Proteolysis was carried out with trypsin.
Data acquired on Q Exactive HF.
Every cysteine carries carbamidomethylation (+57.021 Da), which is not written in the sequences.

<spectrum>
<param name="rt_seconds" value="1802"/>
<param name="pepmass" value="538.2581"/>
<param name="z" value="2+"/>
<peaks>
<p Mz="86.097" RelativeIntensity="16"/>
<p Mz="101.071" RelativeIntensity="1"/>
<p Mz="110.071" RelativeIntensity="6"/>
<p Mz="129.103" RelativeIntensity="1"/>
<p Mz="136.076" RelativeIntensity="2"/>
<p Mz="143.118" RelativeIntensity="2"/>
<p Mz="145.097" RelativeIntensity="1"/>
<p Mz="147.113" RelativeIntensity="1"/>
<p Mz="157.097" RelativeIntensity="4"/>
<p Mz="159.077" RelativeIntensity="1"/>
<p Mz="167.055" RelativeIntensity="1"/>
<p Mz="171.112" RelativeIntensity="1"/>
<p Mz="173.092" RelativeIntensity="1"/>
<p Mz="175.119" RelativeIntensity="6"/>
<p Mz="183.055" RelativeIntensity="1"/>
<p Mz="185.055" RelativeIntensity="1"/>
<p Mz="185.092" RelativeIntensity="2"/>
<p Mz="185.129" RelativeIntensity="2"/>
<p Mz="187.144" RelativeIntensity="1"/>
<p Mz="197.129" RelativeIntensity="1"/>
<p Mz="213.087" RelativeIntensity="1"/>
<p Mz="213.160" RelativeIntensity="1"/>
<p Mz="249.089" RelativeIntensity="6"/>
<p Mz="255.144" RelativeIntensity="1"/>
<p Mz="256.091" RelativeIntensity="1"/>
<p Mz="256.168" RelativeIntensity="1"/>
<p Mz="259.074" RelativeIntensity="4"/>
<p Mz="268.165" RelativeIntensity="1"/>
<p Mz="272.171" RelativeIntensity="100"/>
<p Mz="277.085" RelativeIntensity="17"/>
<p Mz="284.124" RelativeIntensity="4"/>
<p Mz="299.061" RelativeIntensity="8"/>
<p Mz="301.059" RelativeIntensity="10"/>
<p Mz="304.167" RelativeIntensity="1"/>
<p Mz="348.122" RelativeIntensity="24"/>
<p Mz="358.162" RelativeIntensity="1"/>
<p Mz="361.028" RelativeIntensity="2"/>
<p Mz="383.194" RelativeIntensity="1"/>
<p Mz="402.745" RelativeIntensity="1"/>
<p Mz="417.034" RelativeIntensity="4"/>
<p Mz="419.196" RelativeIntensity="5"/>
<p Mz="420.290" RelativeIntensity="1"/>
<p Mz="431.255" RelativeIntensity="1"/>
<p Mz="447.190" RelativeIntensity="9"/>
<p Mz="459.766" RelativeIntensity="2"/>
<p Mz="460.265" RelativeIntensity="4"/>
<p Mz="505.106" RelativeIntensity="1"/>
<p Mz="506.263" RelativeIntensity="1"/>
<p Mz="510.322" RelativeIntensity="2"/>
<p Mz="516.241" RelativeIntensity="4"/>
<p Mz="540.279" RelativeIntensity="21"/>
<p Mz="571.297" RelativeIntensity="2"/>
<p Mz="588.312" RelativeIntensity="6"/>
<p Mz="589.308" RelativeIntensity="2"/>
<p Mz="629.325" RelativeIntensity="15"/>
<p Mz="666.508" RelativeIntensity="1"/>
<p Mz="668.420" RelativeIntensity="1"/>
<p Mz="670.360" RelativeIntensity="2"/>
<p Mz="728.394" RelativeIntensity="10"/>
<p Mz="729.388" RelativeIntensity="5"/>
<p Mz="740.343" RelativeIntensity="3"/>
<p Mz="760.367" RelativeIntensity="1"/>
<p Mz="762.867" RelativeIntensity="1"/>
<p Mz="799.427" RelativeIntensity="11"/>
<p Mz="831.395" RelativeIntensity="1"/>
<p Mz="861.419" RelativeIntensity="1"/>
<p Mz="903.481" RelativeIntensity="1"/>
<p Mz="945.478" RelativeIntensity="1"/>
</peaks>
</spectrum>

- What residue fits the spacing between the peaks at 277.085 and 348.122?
  With a residue mass of 71.037, alanine (A) matches the gap of 71.037.

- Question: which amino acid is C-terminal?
  The residue is arginine (R).

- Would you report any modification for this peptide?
  Yes. To be listed: oxidation on M1.

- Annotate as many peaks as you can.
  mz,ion
175.119,y1 +R
272.171,y2 +P
516.241,y4 +ED
629.325,y5 +L
728.394,y6 +V
799.427,y7 +A
277.085,b2 +M(+15.99)E
348.122,b3 +A
447.190,b4 +V
255.144,y2-NH3
213.087,b2-CH4SO
259.074,b2-H2O
284.124,b3-CH4SO
383.194,b4-CH4SO
740.343,b7-CH4SO
249.089,a2
419.196,a4
143.118,int(AV-CO)
171.112,int(AV)
213.160,int(VL)
358.162,int(LED)
86.097,Imm-L/I

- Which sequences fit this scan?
  M(+15.99)EAVLEDPR
Match probability: 0.99

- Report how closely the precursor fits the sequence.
  The error is +0.1 ppm, given a calculated m/z of 538.2581.

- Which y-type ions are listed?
  y1, y2, y4, y5, y6 and y7.